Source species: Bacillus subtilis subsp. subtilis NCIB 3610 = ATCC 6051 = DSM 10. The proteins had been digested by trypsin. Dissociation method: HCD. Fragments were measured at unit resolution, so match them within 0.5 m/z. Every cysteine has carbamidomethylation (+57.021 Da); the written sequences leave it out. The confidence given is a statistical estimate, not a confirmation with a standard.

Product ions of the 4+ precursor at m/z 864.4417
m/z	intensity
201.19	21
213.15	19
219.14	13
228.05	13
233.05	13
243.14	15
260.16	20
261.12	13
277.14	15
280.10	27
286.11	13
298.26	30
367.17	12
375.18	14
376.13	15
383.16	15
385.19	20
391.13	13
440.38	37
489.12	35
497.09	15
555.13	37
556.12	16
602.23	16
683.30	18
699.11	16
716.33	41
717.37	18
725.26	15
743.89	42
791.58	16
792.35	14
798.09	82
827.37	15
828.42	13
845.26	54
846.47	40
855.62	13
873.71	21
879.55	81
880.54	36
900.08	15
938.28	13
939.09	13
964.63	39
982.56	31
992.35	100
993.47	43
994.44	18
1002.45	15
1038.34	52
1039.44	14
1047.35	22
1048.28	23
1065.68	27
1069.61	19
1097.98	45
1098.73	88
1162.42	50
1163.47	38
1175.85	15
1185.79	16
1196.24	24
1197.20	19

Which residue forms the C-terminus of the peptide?
Lysine (K).

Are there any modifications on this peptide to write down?
No.

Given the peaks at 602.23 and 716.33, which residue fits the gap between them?
The interval measures 114.10 and matches asparagine (N), residue mass 114.04.

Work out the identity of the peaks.
260.16 y(2); 375.18 y(3); 489.12 y(4); 602.23 y(5); 716.33 y(6); 845.26 y(7); 992.35 y(8); 1162.42 y(10); 213.15 b(2); 385.19 b(4); 900.08 b(17)^2; 964.63 b(18)^2; 1038.34 b(19)^2; 1175.85 b(22)^2; 243.14 y(2)-NH3; 827.37 y(7)-H2O; 367.17 b(4)-H2O; 725.26 b(8)-H2O; 717.37 y(6) isotope; 993.47 y(8) isotope; 1163.47 y(10) isotope

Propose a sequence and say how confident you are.
VIGDTTGVFQNIFHTPAEFFAGIFENINDLK
Confidence: 99%

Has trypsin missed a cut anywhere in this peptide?
No site was missed.